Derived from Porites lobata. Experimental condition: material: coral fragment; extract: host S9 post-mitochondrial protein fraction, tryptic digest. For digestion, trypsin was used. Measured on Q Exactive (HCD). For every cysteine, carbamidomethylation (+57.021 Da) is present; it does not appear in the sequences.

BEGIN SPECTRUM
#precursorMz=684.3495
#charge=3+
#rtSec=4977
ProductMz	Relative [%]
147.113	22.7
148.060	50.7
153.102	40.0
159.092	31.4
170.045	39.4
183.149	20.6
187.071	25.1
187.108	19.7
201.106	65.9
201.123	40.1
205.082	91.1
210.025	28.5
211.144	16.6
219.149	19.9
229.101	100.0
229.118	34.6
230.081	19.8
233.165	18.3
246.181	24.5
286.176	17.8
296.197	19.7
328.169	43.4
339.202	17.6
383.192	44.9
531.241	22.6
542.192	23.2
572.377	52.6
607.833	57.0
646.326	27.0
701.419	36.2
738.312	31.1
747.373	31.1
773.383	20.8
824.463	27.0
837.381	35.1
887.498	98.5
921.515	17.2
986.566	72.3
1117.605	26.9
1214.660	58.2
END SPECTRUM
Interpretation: YM(+15.99)SSGPVVPMVWEGLGVVK [almost certain]
PTMs: oxidation on M2; Calculated monoisotopic mass: 2050.0268 Da; Precursor error: -0.0 ppm; Intensity explained: 44%; Cleavages seen: 10 of 18; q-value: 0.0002; Taxon: Porites lobata
Marked peaks: 147.113 -> y1 | 159.092 -> Imm-W | 246.181 -> y2 | 296.197 -> internal-PVV | 328.169 -> internal-VPM | 542.192 -> b5 | 572.377 -> y6 | 607.833 -> y11++ | 701.419 -> y7 | 738.312 -> b7 | 773.383 -> b8-CH4SO | 837.381 -> b8 | 887.498 -> y8 | 986.566 -> y9 | 1117.605 -> y10 | 1214.660 -> y11